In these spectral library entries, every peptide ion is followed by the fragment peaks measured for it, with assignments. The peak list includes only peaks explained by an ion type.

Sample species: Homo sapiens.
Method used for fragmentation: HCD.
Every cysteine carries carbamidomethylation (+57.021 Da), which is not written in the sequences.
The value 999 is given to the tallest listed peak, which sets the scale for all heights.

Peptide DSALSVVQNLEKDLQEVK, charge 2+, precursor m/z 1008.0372
147.112 | 233 = y(1)
201.123 | 154 = internal-LS
243.134 | 139 = internal-LE
246.181 | 463 = y(2)
256.092 | 572 = b(3)-H2O
274.103 | 680 = b(3)
357.214 | 139 = y(3)-H2O
387.186 | 216 = b(4)
456.209 | 218 = b(5)-H2O
474.219 | 401 = b(5)
555.274 | 651 = b(6)-H2O
573.289 | 165 = b(6)
616.365 | 147 = y(5)
654.353 | 182 = b(7)-H2O
672.360 | 187 = b(7)
731.387 | 185 = y(6)
814.953 | 154 = y(14)²⁺
859.484 | 226 = y(7)
871.478 | 202 = y(15)²⁺
885.448 | 148 = b(16)²⁺
950.511 | 136 = y(17)²⁺
970.528 | 163 = y(8)-H2O
988.531 | 424 = y(8)
999.530 | 230 = precursor-NH3²⁺
1027.539 | 156 = b(10)
1101.600 | 184 = y(9)
1215.656 | 600 = y(10)
1326.693 | 482 = y(11)-NH3
1343.727 | 896 = y(11)
1399.698 | 365 = b(13)
1425.765 | 135 = y(12)-NH3
1442.794 | 999 = y(12)
1512.787 | 176 = b(14)
1541.845 | 195 = y(13)
1628.887 | 608 = y(14)
Assignment confidence: very strong, 99%

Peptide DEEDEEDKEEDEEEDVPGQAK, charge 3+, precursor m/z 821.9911
102.055 | 195 = imm E
129.103 | 62 = y(1)-H2O
147.114 | 48 = y(1)
217.082 | 265 = a(2)
245.077 | 498 = b(2)
356.110 | 74 = b(3)-H2O
374.120 | 78 = b(3)
403.230 | 59 = y(4)
500.283 | 999 = y(5)
599.354 | 92 = y(6)
714.372 | 177 = y(7)
747.243 | 51 = b(6)
843.423 | 194 = y(8)
972.470 | 64 = y(9)
1110.464 | 67 = y(19)²⁺
1119.389 | 86 = b(9)
Assignment confidence: very strong, 99%

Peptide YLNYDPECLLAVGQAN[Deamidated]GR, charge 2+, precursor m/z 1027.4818
232.141 | 360 = y(2)
249.160 | 236 = a(2)
250.120 | 44 = internal-NY-CO
277.155 | 131 = b(2)
278.114 | 135 = internal-NY
347.167 | 132 = y(3)
391.199 | 268 = b(3)
393.141 | 130 = internal-NYD
418.205 | 47 = y(4)
603.286 | 474 = y(6)
669.285 | 181 = b(5)
684.344 | 52 = y(13)-H2O²⁺
693.344 | 132 = y(13)²⁺
702.354 | 243 = y(7)
773.387 | 340 = y(8)
886.474 | 157 = y(9)
1288.641 | 44 = y(12)
1385.682 | 999 = y(13)
1500.711 | 279 = y(14)
1663.770 | 89 = y(15)
Assignment confidence: very strong, 99%